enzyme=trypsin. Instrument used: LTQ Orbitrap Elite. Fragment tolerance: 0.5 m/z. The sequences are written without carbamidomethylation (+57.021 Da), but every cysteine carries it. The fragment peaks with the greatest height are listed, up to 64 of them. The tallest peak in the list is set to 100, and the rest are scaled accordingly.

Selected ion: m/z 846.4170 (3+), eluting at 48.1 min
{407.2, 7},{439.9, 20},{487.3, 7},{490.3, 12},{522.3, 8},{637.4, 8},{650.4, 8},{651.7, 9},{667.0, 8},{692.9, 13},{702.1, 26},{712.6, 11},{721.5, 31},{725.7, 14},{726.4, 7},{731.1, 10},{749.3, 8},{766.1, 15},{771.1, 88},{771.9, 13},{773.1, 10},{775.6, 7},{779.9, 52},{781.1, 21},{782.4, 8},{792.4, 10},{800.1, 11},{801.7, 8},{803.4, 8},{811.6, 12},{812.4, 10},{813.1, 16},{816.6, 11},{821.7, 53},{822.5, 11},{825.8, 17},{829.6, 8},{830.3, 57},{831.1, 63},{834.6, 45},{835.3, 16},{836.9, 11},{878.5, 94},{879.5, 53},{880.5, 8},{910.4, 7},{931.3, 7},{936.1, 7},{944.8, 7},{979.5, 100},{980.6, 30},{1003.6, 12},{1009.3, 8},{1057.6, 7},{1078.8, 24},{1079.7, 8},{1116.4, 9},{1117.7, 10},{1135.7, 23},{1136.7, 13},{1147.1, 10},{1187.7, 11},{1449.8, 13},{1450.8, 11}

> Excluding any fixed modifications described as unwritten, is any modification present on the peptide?
Nope.

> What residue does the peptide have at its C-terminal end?
R, arginine.

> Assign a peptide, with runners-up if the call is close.
SGQYEHIGMLAGGTGVTPMYQIAR
Reliability: near certain

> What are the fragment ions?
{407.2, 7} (?),{439.9, 20} (y(7)^2),{487.3, 7} (y(4)),{490.3, 12} (y(8)^2),{522.3, 8} (?),{637.4, 8} (?),{650.4, 8} (y(5)),{651.7, 9} (b(13)^2),{667.0, 8} (y(13)-18^2),{692.9, 13} (b(14)-18^2),{702.1, 26} (b(14)^2 or b(6)),{712.6, 11} (?),{721.5, 31} (b(15)-18^2),{725.7, 14} (?),{726.4, 7} (?),{731.1, 10} (?),{749.3, 8} (?),{766.1, 15} (?),{771.1, 88} (b(16)-18^2),{771.9, 13} (?),{773.1, 10} (?),{775.6, 7} (?),{779.9, 52} (b(16)^2),{781.1, 21} (?),{782.4, 8} (?),{792.4, 10} (?),{800.1, 11} (?),{801.7, 8} (?),{803.4, 8} (?),{811.6, 12} (?),{812.4, 10} (?),{813.1, 16} (?),{816.6, 11} (?),{821.7, 53} (b(17)-18^2),{822.5, 11} (?),{825.8, 17} (?),{829.6, 8} (?),{830.3, 57} (b(17)^2),{831.1, 63} (?),{834.6, 45} (?),{835.3, 16} (?),{836.9, 11} (?),{878.5, 94} (y(7)),{879.5, 53} (y(7)+i),{880.5, 8} (?),{910.4, 7} (?),{931.3, 7} (?),{936.1, 7} (?),{944.8, 7} (b(19)^2),{979.5, 100} (y(8)),{980.6, 30} (y(8)+i),{1003.6, 12} (b(9)),{1009.3, 8} (?),{1057.6, 7} (?),{1078.8, 24} (y(9)),{1079.7, 8} (y(9)+i),{1116.4, 9} (b(10)),{1117.7, 10} (y(10)-18),{1135.7, 23} (y(10)),{1136.7, 13} (y(10)+i),{1147.1, 10} (?),{1187.7, 11} (b(11)),{1449.8, 13} (?),{1450.8, 11} (?)

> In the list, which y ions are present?
y4, y5, y7, y8, y9 and y10.

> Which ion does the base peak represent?
The peak at m/z 979.5 belongs to y(8), i.e. the last 8 residues (TPMYQIAR), charge 1+.

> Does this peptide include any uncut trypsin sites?
No, none.